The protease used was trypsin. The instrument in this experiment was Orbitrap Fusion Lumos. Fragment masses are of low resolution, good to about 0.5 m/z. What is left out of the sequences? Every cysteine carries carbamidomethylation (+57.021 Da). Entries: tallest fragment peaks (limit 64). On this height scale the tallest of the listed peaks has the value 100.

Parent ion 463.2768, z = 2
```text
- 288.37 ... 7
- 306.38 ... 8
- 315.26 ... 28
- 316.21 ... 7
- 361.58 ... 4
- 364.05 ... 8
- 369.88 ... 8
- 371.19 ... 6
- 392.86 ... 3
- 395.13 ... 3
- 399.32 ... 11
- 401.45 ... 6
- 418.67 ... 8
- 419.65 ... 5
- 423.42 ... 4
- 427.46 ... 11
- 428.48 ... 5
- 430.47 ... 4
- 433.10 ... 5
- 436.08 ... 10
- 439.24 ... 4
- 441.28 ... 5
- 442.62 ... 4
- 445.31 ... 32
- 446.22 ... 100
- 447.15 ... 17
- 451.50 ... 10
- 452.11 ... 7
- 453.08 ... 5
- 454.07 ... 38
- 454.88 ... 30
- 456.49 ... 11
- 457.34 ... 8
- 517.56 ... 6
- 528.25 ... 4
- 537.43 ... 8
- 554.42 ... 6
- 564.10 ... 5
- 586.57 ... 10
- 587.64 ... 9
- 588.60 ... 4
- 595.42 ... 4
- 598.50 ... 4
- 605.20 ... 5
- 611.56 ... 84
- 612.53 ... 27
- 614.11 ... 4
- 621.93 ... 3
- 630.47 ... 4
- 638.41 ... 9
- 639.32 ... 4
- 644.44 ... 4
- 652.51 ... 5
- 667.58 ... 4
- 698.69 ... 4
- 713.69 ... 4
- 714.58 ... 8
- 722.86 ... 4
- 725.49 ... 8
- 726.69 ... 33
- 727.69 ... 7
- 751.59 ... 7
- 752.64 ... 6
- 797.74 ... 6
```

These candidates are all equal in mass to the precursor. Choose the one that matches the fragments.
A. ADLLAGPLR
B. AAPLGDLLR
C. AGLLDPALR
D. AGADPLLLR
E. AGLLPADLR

AGADPLLLR, choice D. A count of matched b and y ions gives 6 for A, 5 for B, 7 for C, 12 for D and 7 for E.

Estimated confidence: 99%
Fragment annotation: y2 = 288.37, y3 = 401.45, y5 = 611.56, y6 = 726.69, y6²⁺ = 364.05, y7 = 797.74, y7²⁺ = 399.32, b4 = 315.26, b7 = 638.41, b8 = 751.59, parent-H2O²⁺ = 454.07, y5 iso1 = 612.53, b7 iso1 = 639.32, y6 iso1 = 727.69